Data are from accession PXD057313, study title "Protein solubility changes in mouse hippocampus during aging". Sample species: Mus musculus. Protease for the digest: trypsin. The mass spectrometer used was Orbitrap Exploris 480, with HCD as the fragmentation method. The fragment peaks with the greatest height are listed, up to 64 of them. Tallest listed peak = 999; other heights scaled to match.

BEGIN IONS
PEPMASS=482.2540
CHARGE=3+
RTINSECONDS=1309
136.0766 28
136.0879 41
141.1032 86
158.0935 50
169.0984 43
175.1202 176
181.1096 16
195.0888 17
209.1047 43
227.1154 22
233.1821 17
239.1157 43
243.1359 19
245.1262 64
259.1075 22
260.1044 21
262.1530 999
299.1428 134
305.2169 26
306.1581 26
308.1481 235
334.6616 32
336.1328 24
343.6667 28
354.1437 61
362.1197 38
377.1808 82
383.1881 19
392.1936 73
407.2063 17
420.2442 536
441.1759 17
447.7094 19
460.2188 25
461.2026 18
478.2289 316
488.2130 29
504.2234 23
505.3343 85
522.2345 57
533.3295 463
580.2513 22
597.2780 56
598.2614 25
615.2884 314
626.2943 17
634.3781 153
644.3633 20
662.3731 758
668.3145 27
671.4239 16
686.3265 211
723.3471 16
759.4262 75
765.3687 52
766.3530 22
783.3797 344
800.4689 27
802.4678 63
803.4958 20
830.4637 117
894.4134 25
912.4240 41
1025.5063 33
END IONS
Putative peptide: (tmtpro)-DLEPAHTDSR
Posterior probability: 99%
Modifications: a TMTpro tag on the N-terminus | Elemental formula: C54[13C]7H98N16[15N]2O22 | Calculated mass: 1443.7279 Da | Error: +8.5 ppm | Share of listed intensity explained: 94% | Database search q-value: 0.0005 | Protein match: SURP and G-patch domain-containing protein 2 (Sugp2, Q8CH09) | Position in protein: 107-116 | Observed mass: 1443.740 Da
Marked peaks: [(141.1032, "int PA-CO"), (158.0935, "y1-NH3"), (169.0984, "int PA"), (175.1202, "y1"), (181.1096, "int AH-CO"), (209.1047, "int AH"), (239.1157, "int HT"), (243.1359, "int LE"), (245.1262, "y2-NH3"), (262.1530, "y2"), (299.1428, "y5-H2O++"), (305.2169, "tag ion"), (306.1581, "int PAH"), (308.1481, "y5++"), (334.6616, "y6-H2O++"), (336.1328, "int HTD-H2O"), (343.6667, "y6++"), (354.1437, "int HTD"), (377.1808, "y3"), (383.1881, "y7-H2O++"), (392.1936, "y7++"), (407.2063, "int PAHT"), (420.2442, "b1"), (441.1759, "int HTDS"), (447.7094, "y8-H2O++"), (460.2188, "y4-H2O"), (461.2026, "y4-NH3"), (478.2289, "y4"), (505.3343, "a2"), (522.2345, "int PAHTD"), (533.3295, "b2"), (597.2780, "y5-H2O"), (598.2614, "y5-NH3"), (615.2884, "y5"), (634.3781, "a3"), (644.3633, "b3-H2O"), (662.3731, "b3"), (668.3145, "y6-H2O"), (686.3265, "y6"), (759.4262, "b4"), (765.3687, "y7-H2O"), (766.3530, "y7-NH3"), (783.3797, "y7"), (802.4678, "a5"), (830.4637, "b5"), (894.4134, "y8-H2O"), (912.4240, "y8"), (1025.5063, "y9")]